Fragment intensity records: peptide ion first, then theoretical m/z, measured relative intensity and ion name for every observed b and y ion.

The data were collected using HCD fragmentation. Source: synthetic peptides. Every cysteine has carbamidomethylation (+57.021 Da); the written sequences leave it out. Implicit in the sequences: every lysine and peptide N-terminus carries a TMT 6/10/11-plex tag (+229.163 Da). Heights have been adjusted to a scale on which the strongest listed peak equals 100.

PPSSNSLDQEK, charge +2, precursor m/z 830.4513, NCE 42
327.223	13	b_1
376.276	100	y_1
505.318	33	y_2
511.308	14	b_3
598.340	18	b_4
633.377	91	y_3
712.383	28	b_5
748.404	30	y_4
799.415	24	b_6
861.488	11	y_5
912.499	6	b_7
948.520	20	y_6
1027.526	44	b_8
1062.563	7	y_7
1149.595	9	y_8
1284.627	5	b_10
1333.680	17	y_10

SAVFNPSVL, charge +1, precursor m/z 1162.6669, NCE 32
231.170	1	y_2
317.202	10	b_1
388.239	40	b_2
415.255	8	y_4
487.308	72	b_3
529.298	1	y_5
634.376	58	b_4
748.419	100	b_5
845.472	5	b_6
932.504	18	b_7
1031.572	12	b_8

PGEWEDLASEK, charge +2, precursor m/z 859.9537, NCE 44
327.223	3	b_1
376.276	94	y_1
384.244	39	b_2
505.318	22	y_2
513.287	100	b_3
592.350	40	y_3
663.387	28	y_4
699.366	19	b_4
776.472	26	y_5
828.409	21	b_5
891.498	9	y_6
943.436	88	b_6
1020.541	5	y_7
1056.520	14	b_7
1127.557	6	b_8
1206.620	3	y_8
1214.589	2	b_9

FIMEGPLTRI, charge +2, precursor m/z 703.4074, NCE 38
132.102	3	y_1
288.203	7	y_2
377.239	100	b_1
389.251	6	y_3
490.323	55	b_2
502.335	1	y_4
599.388	9	y_5
621.363	47	b_3
637.860	31	b_9 2+
656.409	97	y_6
750.406	61	b_4
785.452	17	y_7
807.427	86	b_5
904.480	4	b_6
916.492	45	y_8
1017.564	20	b_7
1029.576	36	y_9
1118.612	9	b_8